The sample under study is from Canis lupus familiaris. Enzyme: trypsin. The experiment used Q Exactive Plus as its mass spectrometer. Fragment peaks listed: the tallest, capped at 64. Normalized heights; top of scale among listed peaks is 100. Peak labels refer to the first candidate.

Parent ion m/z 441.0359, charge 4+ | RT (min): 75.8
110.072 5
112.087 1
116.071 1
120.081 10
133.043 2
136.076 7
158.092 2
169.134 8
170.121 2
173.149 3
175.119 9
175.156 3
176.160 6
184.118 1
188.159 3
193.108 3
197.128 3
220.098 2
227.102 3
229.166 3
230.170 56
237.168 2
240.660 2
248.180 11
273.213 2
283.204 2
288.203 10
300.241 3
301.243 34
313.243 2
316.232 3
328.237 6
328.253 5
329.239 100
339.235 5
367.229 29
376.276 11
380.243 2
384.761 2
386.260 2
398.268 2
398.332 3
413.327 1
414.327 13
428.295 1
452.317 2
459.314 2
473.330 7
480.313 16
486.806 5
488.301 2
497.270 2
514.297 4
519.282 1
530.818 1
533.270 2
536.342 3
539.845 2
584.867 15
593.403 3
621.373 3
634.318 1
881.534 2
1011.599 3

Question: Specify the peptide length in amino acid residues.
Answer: Number of residues: 11.

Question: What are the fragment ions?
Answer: 175.12 -> y1, 288.20 -> y2, 514.30 -> y4, 486.81 -> y6++, 536.34 -> y7++, 584.87 -> y8++, 367.23 -> b1, 184.12 -> b1++, 480.31 -> b2, 240.66 -> b2++, 593.40 -> b3, 158.09 -> y1-NH3, 497.27 -> y4-NH3, 386.26 -> b5-H2O++, 339.24 -> a1, 452.32 -> a2, 881.53 -> int. PVTK[TMT6plex]PE, 110.07 -> immonium H, 112.09 -> immonium R-NH3, 230.17 -> tag ion

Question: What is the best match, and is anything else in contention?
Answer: [TMT6plex]-HLLPVTK[TMT6plex]PEIR
Probability correct: 99%

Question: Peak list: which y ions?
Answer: y1, y2, y4, y6, y7 and y8.

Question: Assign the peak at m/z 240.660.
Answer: m/z 240.660 represents b2++, namely the first 2 residues (HL), charge 2+.